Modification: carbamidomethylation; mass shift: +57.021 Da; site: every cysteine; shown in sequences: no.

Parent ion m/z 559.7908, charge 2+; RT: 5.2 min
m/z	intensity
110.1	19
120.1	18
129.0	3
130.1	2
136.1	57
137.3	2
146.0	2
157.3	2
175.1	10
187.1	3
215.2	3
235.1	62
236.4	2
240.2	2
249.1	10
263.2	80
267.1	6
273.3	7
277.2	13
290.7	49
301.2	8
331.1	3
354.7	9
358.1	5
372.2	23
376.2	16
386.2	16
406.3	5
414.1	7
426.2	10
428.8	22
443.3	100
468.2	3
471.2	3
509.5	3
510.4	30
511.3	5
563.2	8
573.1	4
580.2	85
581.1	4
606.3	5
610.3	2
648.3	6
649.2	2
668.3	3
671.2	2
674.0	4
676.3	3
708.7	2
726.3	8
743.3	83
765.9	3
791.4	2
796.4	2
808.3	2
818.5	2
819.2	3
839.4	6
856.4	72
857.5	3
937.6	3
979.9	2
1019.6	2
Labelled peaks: {"immonium H": 110.1, "immonium Y": 136.1, "y1": 175.1, "a2": 235.1, "b2": 263.2, "y5^2": 290.7, "y6^2": 372.2, "b3": 376.2, "y3": 386.2, "y4-NH3": 426.2, "y7^2": 428.8, "y4": 443.3, "y8^2": 510.4, "y5-NH3": 563.2, "y5": 580.2, "y5 M+1": 581.1, "a5": 648.3, "b5": 676.3, "y6-NH3": 726.3, "y6": 743.3, "y7-NH3": 839.4, "y7": 856.4, "y7 M+1": 857.5, "y8": 1019.6}
Possible sequences:
  VYLYHGPNR (confident)
Monoisotopic mass: 1117.5669 Da
Precursor error: +0.2 ppm
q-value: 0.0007

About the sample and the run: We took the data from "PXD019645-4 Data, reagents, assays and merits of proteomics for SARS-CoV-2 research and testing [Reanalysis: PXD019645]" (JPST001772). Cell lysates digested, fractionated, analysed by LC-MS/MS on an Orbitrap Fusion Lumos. The protease here was trypsin. Instrument | Orbitrap Fusion Lumos. The fragment scans are low resolution (about ±0.5 m/z).